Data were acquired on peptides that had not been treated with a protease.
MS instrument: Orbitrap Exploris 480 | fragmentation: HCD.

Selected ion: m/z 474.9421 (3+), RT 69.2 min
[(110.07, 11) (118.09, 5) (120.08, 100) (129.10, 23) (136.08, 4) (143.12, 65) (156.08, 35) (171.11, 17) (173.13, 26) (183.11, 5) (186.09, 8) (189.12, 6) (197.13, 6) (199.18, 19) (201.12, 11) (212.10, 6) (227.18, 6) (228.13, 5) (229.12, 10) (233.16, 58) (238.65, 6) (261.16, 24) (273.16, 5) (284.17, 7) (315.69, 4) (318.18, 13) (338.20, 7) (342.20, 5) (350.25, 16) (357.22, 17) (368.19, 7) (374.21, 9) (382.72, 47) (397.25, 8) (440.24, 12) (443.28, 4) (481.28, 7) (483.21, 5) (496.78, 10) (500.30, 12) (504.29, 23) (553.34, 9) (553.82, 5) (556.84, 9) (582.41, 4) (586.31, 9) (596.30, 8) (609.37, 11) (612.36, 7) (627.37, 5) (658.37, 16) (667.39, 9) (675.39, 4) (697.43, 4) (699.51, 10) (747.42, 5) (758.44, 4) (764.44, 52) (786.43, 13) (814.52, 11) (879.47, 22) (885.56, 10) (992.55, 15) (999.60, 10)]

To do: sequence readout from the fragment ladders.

The uncharged mass of the precursor at m/z 474.9421 (3+) is 1421.804 Da.

y series from the C-terminal end, starting value H2O + H+ (19.018):
y1 156.08: +137.06 = H
y2 284.17: +128.09 = K
y3 397.25: +113.08 = L/I
y ion 553.34: +156.09 = possibly R, or G + V
y ion 667.39: +114.05 = N
y ion 764.44: +97.05 = P
y ion 879.47: +115.03 = D
y ion 992.55: +113.08 = L/I
End of the y ladder to MH+: 430.26 = a gap (residues unknown)

With a proton (1.007) as the starting point, the b ladder from the N-terminus reads:
b2 171.11: +170.10 = possibly A + V, or G + L/I
b3 318.18: +147.07 = F

From b 318.18, y 992.55 and the neutral mass: 113.09 = L/I

Combined: [gap 170.10]FLLDPN[gap 156.09]LKH. These steps give only the mass of each gap. L is written for L/I.

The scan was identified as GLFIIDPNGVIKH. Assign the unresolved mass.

Gap 170.10 -> GL (170.106)
Gap 156.09 -> GV (156.090)
Whole peptide: calculated 1421.803 Da, measured 1421.804.

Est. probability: 0.99
Peak labels: 120.08 F immonium, 143.12 a2, 233.16 internal LF-CO, 764.44 y7, 382.72 y7²⁺, 156.08 y1, 261.16 internal LF, 879.47 y8, 199.18 internal II-CO, 171.11 b2, 992.55 y9, 318.18 b3, 440.24 y8²⁺, 110.07 H immonium, 609.37 internal PNGVIK, 496.78 y9²⁺, 229.12 internal ID, 374.21 y7-NH3²⁺, 553.34 y5, 667.39 y6, 397.25 y3, 481.28 internal PNGVI, 368.19 internal PNGV, 284.17 y2, 227.18 internal II, 212.10 internal PN, 342.20 internal IID, 747.42 y7-NH3
Likely interfering peptide: SLRFPGQLNADLRKLAV/4 at m/z 475.28, with 118.09 y1, 189.12 y2, 201.12 b2, 357.22 b3, 504.29 b4, 658.37 b6, 786.43 b7, 814.52 y7, 885.56 y8, 999.60 y9